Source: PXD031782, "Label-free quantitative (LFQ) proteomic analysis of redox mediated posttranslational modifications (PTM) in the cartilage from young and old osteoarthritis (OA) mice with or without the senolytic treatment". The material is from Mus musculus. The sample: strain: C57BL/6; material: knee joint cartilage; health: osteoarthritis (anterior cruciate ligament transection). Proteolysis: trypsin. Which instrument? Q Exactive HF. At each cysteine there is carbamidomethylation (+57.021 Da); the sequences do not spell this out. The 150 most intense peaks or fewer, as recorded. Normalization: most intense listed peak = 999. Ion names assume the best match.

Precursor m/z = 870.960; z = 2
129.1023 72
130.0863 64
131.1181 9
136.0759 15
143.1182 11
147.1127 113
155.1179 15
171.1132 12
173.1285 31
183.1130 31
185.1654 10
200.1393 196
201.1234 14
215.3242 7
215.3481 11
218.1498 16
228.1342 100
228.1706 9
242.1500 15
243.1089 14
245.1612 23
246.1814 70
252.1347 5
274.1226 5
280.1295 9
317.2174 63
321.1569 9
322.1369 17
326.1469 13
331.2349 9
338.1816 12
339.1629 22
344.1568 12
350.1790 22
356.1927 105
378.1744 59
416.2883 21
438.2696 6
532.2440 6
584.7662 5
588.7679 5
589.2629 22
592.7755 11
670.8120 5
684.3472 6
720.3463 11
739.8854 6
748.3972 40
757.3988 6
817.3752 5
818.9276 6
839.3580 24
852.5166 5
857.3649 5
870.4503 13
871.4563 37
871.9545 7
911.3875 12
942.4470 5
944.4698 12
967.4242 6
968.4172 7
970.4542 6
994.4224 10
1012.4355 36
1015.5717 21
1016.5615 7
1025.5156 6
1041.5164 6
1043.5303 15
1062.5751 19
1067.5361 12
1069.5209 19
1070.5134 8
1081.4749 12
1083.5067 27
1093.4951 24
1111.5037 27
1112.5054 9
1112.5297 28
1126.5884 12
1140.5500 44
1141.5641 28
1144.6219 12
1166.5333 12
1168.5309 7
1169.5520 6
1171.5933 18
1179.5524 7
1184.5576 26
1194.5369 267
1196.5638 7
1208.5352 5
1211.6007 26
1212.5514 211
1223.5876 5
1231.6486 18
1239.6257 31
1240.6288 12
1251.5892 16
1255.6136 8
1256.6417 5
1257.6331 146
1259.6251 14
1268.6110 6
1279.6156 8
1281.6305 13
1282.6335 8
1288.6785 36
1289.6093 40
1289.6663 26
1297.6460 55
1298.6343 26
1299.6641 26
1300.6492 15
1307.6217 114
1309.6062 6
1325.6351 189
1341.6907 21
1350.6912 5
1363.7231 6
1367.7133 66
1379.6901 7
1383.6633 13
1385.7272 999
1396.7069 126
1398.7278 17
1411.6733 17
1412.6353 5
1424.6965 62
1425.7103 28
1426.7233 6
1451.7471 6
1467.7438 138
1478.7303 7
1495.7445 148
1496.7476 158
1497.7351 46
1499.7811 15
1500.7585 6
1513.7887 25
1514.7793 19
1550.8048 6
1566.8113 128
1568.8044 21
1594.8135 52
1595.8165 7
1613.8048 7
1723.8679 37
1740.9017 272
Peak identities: 1385.7272 -> y13; 1194.5369 -> b11-H2O; 1212.5514 -> b11; 200.1393 -> a2; 1325.6351 -> b12; 1496.7476 -> b14 13C; 1495.7445 -> b14; 1467.7438 -> a14; 1566.8113 -> a15; 1396.7069 -> a13; 1307.6217 -> b12-H2O; 147.1127 -> y1; 356.1927 -> b3; 228.1342 -> b2; 129.1023 -> y1-H2O; 246.1814 -> y2; 1367.7133 -> y13-H2O; 130.0863 -> y1-NH3; 317.2174 -> y3; 1424.6965 -> b13; 1297.6460 -> a12; 1594.8135 -> b15; 748.3972 -> y14-H2O 2+; 1012.4355 -> b9; 1288.6785 -> y12; 173.1285 -> internal-TV-CO; 183.1130 -> internal-TV-H2O; 1425.7103 -> b13 13C; 1111.5037 -> b10; 1083.5067 -> a10; 1184.5576 -> a11; 1513.7887 -> y14; 1093.4951 -> b10-H2O; 339.1629 -> b3-NH3; 416.2883 -> y4; 1514.7793 -> y14 13C; 1231.6486 -> y11; 136.0759 -> imm Y; 242.1500 -> internal-LQ; 201.1234 -> internal-TV; 338.1816 -> b3-H2O; 171.1132 -> internal-VA; 911.3875 -> b8; 1144.6219 -> y10; 143.1182 -> internal-VA-CO; 994.4224 -> b9-H2O; 1112.5054 -> b10 13C; 228.1706 -> y2-H2O; 1595.8165 -> b15 13C; 757.3988 -> y14 2+; 1426.7233 -> b13 13C2
Interpretation: NLQPGSEYTVTLVAVK and a sodium ion in place of a proton (+21.982 Da), position not fixed by the fragments
Est. probability: 0.90
Protein match: Fibronectin (Fn1, P11276); Residues: 1054-1069; Taxon: Mus musculus; Neutral mass: 1739.905 Da